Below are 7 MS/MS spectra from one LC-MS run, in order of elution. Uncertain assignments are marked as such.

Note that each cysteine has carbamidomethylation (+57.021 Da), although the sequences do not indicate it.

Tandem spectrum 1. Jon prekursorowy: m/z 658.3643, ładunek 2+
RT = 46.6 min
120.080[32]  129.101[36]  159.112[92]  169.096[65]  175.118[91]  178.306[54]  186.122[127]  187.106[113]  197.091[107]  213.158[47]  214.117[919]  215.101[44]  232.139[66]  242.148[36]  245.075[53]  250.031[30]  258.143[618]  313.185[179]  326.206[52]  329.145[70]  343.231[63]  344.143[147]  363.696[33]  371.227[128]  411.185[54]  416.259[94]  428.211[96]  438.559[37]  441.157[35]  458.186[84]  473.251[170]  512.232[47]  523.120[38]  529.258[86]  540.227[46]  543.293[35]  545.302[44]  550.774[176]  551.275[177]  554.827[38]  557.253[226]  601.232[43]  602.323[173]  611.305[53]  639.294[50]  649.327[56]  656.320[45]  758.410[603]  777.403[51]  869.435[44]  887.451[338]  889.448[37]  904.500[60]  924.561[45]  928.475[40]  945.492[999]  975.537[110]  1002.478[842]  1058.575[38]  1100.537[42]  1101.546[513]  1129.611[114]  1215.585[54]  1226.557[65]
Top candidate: SVALPASSALSANK - fairly high
Peak annotations: 129.101 -> y1-H2O, 159.112 -> a2, 169.096 -> b2-H2O, 187.106 -> b2, 258.143 -> b3, 343.231 -> a4, 371.227 -> b4, 473.251 -> y10++, 777.403 -> y8, 945.492 -> y10, 1058.575 -> y11, 1129.611 -> y12
Probably mixed in: VNVDEVGGEALGR (2+), giving 175.118 -> y1, 214.117 -> b2, 232.139 -> y2, 313.185 -> b3, 416.259 -> y4, 428.211 -> b4, 545.302 -> y5, 557.253 -> b5, 602.323 -> y6, 656.320 -> b6, 758.410 -> y8, 887.451 -> y9, 1002.478 -> y10, 1101.546 -> y11, 1215.585 -> y12

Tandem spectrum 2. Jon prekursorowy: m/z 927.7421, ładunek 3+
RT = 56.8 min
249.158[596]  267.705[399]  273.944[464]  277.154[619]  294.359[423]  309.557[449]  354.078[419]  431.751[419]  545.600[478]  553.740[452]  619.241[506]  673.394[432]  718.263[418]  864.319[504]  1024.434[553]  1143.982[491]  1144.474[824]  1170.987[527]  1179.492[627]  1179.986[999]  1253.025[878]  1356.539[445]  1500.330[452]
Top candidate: unknown

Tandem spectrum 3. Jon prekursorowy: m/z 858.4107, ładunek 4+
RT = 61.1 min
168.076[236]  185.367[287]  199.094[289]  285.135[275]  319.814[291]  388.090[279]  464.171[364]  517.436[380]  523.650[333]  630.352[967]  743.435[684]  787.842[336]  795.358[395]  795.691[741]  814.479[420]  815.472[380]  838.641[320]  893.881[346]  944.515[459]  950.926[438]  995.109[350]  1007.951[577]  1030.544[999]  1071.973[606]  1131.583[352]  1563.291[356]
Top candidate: KAVLASM(+15.99)DNENM(+15.99)HTPDIGGQGTTSEAIQDVIR - low
Peak annotations: 630.352 -> y5, 743.435 -> y6, 787.842 -> b14++, 814.479 -> y7, 893.881 -> b16++, 1030.544 -> y9, 1131.583 -> y10

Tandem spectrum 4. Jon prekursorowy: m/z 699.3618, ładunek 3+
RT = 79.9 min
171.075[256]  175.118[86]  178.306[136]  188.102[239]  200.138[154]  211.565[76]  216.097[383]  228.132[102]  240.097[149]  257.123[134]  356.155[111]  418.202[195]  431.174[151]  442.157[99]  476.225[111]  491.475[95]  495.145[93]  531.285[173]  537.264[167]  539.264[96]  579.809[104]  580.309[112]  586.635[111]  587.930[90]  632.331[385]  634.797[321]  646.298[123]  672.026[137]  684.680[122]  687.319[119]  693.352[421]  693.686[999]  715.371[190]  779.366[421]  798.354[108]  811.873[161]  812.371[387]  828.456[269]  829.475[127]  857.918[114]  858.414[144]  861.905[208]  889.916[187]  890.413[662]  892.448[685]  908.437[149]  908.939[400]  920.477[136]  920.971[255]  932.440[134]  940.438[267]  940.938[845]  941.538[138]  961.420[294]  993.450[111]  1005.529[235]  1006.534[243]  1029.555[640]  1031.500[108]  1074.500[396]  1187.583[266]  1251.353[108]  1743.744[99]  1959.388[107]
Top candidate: QQSDLDKYIILM(+15.99)TLQDR - high
Peak annotations: 175.118 -> y1, 240.097 -> b2-NH3, 257.123 -> b2, 418.202 -> y3, 431.174 -> internal SDLD, 442.157 -> b4-NH3, 531.285 -> y4, 537.264 -> b9-H2O++, 632.331 -> y5, 693.352 -> precursor-H2O+++, 693.686 -> precursor-NH3+++, 715.371 -> y6-CH4SO, 779.366 -> y6, 798.354 -> b7-NH3, 828.456 -> y7-CH4SO, 892.448 -> y7, 920.477 -> y15++, 920.971 -> y15++ 13C, 941.538 -> y8-CH4SO, 961.420 -> b8-NH3, 1005.529 -> y8, 1006.534 -> y8 13C, 1074.500 -> b9-NH3, 1187.583 -> b10-NH3

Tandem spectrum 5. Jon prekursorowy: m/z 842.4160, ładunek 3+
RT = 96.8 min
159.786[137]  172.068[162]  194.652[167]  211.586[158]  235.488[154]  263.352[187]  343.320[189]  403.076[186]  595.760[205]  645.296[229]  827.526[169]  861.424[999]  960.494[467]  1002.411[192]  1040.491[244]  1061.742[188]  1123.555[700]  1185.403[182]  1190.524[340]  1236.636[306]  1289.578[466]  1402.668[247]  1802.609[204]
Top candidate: ELDDELM(+15.99)KEAVLYVDSQEAALK - low
Peak annotations: 595.760 -> b10++, 645.296 -> b11++, 861.424 -> y8, 960.494 -> y9, 1123.555 -> y10, 1190.524 -> b10, 1236.636 -> y11, 1289.578 -> b11, 1402.668 -> b12

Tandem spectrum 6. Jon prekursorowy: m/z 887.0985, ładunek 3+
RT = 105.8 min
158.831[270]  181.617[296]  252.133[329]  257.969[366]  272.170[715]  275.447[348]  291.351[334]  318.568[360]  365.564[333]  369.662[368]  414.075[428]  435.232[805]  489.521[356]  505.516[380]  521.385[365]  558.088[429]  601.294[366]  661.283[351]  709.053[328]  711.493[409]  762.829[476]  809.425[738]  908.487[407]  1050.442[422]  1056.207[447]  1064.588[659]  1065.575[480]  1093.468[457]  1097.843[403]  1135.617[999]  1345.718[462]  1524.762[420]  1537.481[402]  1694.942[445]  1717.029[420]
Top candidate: none found

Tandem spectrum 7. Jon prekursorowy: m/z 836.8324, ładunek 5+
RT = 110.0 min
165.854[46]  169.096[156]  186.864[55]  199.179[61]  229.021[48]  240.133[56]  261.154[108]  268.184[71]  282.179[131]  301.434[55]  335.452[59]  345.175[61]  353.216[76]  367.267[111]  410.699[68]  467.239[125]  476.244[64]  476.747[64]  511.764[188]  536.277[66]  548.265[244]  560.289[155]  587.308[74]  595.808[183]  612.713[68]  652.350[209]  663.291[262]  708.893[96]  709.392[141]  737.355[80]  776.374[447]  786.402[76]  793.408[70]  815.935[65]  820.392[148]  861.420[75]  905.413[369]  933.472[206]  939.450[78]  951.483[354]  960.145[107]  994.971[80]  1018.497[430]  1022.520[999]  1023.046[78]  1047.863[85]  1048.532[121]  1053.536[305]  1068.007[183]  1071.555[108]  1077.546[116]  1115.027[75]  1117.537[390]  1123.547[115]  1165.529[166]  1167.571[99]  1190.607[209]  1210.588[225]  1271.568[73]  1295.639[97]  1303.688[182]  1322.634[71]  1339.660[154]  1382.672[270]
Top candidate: AVDHINSTIAPALISSGLSVVEQEKLDNLM(+15.99)LELDGTENK - high
Peak annotations: 169.096 -> internal AP, 240.133 -> internal APA, 261.154 -> y2, 282.179 -> internal IAP, 345.175 -> internal ISSG, 353.216 -> internal IAPA, 410.699 -> b8-H2O++, 467.239 -> b9-H2O++, 476.244 -> b9++, 476.747 -> b9++ 13C, 511.764 -> b10++, 536.277 -> b5, 548.265 -> y5, 560.289 -> b11++, 595.808 -> b12++, 652.350 -> b13++, 663.291 -> y6, 708.893 -> b14++, 709.392 -> b14++ 13C, 737.355 -> b7, 776.374 -> y7, 820.392 -> b8-H2O, 905.413 -> y8, 933.472 -> b9-H2O, 939.450 -> y16++, 951.483 -> b9, 994.971 -> y17-NH3++, 1018.497 -> y9, 1022.520 -> b10, 1053.536 -> y29+++, 1068.007 -> y18++, 1117.537 -> y19++, 1165.529 -> y10, 1190.607 -> b12, 1210.588 -> y21++, 1295.639 -> y23++, 1303.688 -> b13, 1382.672 -> y25++

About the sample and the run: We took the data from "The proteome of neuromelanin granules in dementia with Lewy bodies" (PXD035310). The sample comes from Homo sapiens. Digestion enzyme: trypsin. Setup: Orbitrap Fusion Lumos, HCD.